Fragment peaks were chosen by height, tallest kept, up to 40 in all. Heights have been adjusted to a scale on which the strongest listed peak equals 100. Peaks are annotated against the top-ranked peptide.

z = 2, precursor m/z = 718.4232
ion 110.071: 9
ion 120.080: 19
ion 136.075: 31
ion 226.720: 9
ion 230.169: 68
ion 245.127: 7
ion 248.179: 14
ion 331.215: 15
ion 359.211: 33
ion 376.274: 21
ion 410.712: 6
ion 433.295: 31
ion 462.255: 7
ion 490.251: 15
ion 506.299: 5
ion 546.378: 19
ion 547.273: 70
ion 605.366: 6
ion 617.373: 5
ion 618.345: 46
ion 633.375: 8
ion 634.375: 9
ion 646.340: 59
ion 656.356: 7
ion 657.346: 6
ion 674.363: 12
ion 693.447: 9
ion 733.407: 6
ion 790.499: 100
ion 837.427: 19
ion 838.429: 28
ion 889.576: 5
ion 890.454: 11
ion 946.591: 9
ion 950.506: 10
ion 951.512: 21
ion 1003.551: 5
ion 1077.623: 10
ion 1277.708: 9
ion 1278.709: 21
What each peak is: 376.274 [y1] | 433.295 [y2] | 546.378 [y3] | 693.447 [y4] | 790.499 [y5] | 946.591 [y7] | 1077.623 [y8] | 359.211 [b1] | 490.251 [b2] | 547.273 [b3] | 646.340 [b4] | 890.454 [b6] | 1003.551 [b7] | 331.215 [a1] | 462.255 [a2] | 618.345 [a4] | 245.127 [PF internal] | 120.080 [imm. F] | 230.169 [whole tag]
Putative peptide: [TMT6plex]-EMGVPFLGK[TMT6plex]
Assignment confidence: high
PTMs: a TMT 6/10/11-plex tag on the N-terminus and a TMT 6/10/11-plex tag on K9 | Formula: C61[13C]8H112N12[15N]2O16S | Monoisotopic mass: 1434.8311 Da | Explained intensity: 69% | Bond coverage: 8 of 8 | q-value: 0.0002 | Precursor neutral mass: 1434.832 Da | Stretches of unproven order: none

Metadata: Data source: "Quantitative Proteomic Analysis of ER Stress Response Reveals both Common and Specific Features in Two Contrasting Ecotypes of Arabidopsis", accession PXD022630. Sample from Arabidopsis thaliana. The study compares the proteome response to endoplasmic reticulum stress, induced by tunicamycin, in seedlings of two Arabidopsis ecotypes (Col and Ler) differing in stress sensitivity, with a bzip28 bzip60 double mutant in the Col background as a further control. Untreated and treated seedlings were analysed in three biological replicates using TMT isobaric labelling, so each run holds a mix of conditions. The sample: material: whole seedlings. Peptides were produced with trypsin as the protease. Measured on Q Exactive (HCD).